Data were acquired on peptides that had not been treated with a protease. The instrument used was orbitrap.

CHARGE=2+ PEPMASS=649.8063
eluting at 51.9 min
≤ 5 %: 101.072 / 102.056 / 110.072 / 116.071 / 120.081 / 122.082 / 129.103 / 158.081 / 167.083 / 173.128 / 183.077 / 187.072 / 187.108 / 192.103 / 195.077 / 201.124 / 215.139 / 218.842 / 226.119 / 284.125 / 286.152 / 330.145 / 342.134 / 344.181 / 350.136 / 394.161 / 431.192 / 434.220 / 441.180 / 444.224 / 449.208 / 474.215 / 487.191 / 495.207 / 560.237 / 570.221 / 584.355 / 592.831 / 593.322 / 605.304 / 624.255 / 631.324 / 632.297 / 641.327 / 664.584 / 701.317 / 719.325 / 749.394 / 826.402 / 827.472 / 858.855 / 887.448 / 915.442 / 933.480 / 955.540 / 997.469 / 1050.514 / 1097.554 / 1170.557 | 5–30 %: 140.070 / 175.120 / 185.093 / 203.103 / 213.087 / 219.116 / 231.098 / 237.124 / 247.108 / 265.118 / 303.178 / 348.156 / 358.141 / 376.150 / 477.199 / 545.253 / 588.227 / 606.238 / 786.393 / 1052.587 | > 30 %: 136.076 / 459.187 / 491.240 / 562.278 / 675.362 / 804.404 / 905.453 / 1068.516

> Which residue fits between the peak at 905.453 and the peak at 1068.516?
Difference 163.063, in line with tyrosine (Y) (residue mass 163.063).

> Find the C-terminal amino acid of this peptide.
Arginine, i.e. R.

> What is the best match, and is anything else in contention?
ETYTEIAGMQR (99%)

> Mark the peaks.
562.278 [y5]; 675.362 [y6]; 905.453 [y8]; 804.404 [y7]; 491.240 [y4]; 136.076 [Y immonium]; 1068.516 [y9]; 213.087 [b2-H2O]; 231.098 [b2]; 477.199 [b4-H2O]; 203.103 [a2]; 376.150 [b3-H2O]; 175.120 [y1]; 237.124 [internal TY-CO]; 247.108 [internal TY-H2O]; 606.238 [b5-H2O]; 265.118 [internal TY]; 303.178 [y2]; 786.393 [y7-H2O]; 545.253 [y5-NH3]; 394.161 [b3]; 102.056 [a1]; 434.220 [y3]; 286.152 [y2-NH3]; 1050.514 [y9-H2O]; 474.215 [y4-NH3]; 719.325 [b6-H2O]; 887.448 [y8-H2O]; 624.255 [b5]; 344.181 [internal TEI]; 495.207 [b4]; 101.072 [Q immonium]; 444.224 [y8-H2O^2+]

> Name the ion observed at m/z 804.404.
The ion at m/z 804.404 is y7, corresponding to the last 7 residues (EIAGMQR), charge 1+.

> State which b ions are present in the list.
b2, b3, b4 and b5.

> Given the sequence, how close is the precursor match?
Calculation gives m/z 649.8059, hence an error of +0.6 ppm.

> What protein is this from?
Intermembrane lipid transfer protein VPS13B (VPS13B, Q7Z7G8), residues 522 to 532.